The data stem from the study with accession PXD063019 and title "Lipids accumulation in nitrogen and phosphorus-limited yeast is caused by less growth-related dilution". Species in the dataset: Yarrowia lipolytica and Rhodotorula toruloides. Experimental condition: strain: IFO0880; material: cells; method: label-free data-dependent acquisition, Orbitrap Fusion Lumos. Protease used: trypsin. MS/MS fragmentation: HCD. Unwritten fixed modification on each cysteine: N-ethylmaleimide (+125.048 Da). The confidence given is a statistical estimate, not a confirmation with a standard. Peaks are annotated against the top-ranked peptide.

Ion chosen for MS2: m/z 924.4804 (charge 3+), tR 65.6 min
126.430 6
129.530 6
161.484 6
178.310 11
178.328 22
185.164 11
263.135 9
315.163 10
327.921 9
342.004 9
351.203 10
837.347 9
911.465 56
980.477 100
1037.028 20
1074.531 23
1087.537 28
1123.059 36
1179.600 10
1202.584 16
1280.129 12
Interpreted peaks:
ion	m/z
y8	911.465
y9	1074.531
y10	1202.584
y18++	980.477
y19++	1037.028
y20++	1087.537
y21++	1123.059
y22++	1179.600
y24++	1280.129
a2	185.164
int LSN	315.163
Interpretation: VLSNLATLPASSSSQLQYPNTLSSHR [90%]
Precursor mass error: -2.0 ppm; Intensity explained: 77%; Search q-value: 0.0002; Observed mass: 2770.419 Da; Peptide ends: one end was not made by the enzyme